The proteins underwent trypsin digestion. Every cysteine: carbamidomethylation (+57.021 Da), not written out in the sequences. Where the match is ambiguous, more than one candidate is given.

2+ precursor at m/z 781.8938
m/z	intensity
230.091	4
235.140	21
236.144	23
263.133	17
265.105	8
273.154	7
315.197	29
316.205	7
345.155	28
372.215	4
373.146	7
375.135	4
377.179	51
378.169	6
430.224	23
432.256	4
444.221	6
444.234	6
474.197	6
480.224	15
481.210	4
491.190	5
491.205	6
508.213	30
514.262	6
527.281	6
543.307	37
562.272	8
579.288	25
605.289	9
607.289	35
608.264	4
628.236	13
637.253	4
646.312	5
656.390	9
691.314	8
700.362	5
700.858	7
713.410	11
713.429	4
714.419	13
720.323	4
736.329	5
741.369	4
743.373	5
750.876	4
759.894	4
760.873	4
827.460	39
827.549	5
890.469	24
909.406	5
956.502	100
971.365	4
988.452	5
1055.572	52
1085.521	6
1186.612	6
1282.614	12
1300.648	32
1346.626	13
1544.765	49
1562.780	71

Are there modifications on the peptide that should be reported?
No reportable modification.

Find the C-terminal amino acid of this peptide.
K, that is, lysine.

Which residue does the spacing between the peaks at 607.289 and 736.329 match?
Observed difference: 129.040. Matching residue: glutamate (E). Residue mass: 129.043.

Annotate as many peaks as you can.
315.197 -> y3; 430.224 -> y4; 543.307 -> y5; 656.390 -> y6; 713.410 -> y7; 827.460 -> y8; 956.502 -> y9; 1055.572 -> y10; 1186.612 -> y11; 1300.648 -> y12; 700.362 -> y13^2; 263.133 -> b2; 377.179 -> b3; 508.213 -> b4; 607.289 -> b5; 736.329 -> b6; 1282.614 -> y12-H2O; 491.190 -> b4-NH3; 235.140 -> a2; 480.224 -> a4; 579.288 -> a5; 1562.780 -> precursor; 345.155 -> int(VNM); 474.197 -> int(NMVE); 700.858 -> y13^2 isotope

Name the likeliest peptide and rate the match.
YVNMVENGILDPAK, probability 99%